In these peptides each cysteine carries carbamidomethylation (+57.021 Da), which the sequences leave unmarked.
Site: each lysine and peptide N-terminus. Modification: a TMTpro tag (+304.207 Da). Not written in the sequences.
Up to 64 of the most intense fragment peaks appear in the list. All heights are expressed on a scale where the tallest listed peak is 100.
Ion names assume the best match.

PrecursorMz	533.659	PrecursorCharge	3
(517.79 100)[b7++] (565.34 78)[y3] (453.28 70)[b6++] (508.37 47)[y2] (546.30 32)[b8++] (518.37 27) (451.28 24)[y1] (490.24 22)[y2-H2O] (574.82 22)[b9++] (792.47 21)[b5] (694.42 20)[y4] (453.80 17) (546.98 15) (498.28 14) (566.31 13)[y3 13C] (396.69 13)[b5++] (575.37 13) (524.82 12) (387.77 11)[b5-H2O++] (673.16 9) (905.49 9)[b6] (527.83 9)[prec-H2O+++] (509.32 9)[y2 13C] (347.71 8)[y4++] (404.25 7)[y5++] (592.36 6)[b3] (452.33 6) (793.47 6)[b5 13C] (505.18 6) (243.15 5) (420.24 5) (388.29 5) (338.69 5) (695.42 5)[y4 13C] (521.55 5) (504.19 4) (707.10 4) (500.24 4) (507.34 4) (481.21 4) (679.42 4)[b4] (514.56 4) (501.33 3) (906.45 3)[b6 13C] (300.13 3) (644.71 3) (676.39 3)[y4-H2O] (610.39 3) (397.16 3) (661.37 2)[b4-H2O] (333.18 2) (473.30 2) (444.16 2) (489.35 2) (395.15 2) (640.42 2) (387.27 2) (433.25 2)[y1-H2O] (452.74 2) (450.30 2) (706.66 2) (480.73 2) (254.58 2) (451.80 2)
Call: STVSILEGGK, probability 99%
Molecular formula: C58[13C]14H125N13[15N]4O22; Calculated monoisotopic mass: 1597.9536 Da; Explained intensity: 72%; Backbone bonds with an ion: 7 of 9; Protein match: Putative lipoprotein (KY5_3625, A0A291QAZ0); Taxon: Streptomyces formicae

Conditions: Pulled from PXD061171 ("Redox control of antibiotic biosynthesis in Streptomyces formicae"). The analysed material came from Streptomyces formicae. Protease for the digest: trypsin. Acquisition: CID on Orbitrap Eclipse. Expect fragment mass errors of up to 0.5 m/z.